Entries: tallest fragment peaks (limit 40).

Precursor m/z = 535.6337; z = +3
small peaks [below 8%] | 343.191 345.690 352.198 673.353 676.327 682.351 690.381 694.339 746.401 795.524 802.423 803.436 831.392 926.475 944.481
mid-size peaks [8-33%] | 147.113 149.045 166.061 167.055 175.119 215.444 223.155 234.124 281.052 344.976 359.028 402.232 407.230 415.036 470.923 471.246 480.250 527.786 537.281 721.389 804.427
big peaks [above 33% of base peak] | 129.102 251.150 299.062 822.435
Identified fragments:
y1-H2O: 129.10
y1: 147.11
y6 2+: 345.69
y7 2+: 402.23
y6-NH3: 673.35
y12 2+: 682.35
y6: 690.38
y13 2+: 746.40
b7: 802.42
Best match: IKEKSTDIKEASQK
Match probability: 0.90
Mods: none
Calculated mass: 1603.8781 Da
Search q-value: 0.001
Source protein: Structural maintenance of chromosomes protein 5 (Smc5, Q8CG46)
Protein's organism: Mus musculus
Residues the ladder does not order: E3-D7, K9-Q13

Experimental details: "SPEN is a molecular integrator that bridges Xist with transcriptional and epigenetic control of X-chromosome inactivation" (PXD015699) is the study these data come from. Organism of origin: Mus musculus. Conditions of this sample: material: nuclear extract; extract: GFP-trap immunoprecipitate. The proteins were cleaved with trypsin. Acquisition: HCD on Q Exactive HF-X.